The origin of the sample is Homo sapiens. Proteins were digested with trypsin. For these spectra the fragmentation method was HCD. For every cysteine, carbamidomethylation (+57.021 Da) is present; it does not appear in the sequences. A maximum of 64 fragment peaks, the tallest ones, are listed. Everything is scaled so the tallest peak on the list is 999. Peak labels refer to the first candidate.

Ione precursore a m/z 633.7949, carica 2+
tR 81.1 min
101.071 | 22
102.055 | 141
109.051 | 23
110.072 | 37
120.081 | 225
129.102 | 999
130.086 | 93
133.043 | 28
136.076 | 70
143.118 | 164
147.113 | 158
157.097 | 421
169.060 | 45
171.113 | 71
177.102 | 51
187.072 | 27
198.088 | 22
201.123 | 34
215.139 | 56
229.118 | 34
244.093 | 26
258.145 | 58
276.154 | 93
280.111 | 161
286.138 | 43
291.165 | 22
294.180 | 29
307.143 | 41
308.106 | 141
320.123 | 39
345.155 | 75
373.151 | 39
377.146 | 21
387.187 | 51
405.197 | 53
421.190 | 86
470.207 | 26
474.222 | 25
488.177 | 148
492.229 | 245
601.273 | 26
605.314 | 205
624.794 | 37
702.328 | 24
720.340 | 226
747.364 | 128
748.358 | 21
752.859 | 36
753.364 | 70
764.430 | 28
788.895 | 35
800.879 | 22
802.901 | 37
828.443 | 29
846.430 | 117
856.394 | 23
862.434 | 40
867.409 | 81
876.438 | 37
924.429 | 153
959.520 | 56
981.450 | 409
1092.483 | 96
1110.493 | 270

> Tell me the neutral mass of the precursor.
1265.575 Da [(m/z − 1.00728) × 2].

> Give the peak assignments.
102.055 = immonium E, 120.081 = immonium F, 129.102 = a2, 130.086 = y1-NH3, 147.113 = y1, 157.097 = b2, 169.060 = int(EG-H2O), 187.072 = int(EG), 201.123 = int(LS), 229.118 = int(VE), 244.093 = int(EGG), 258.145 = a3, 276.154 = y2, 286.138 = b3, 320.123 = int(GFD), 377.146 = int(GGFD), 387.187 = y3-H2O, 405.197 = y3, 474.222 = y4-H2O, 492.229 = y4, 605.314 = y5, 624.794 = parent-H2O^2, 702.328 = y6-H2O, 720.340 = y6, 867.409 = y7, 924.429 = y8, 981.450 = y9, 1092.483 = y10-H2O, 1110.493 = y10

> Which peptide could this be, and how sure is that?
GVEGGFDLSEEK (firm, 99%)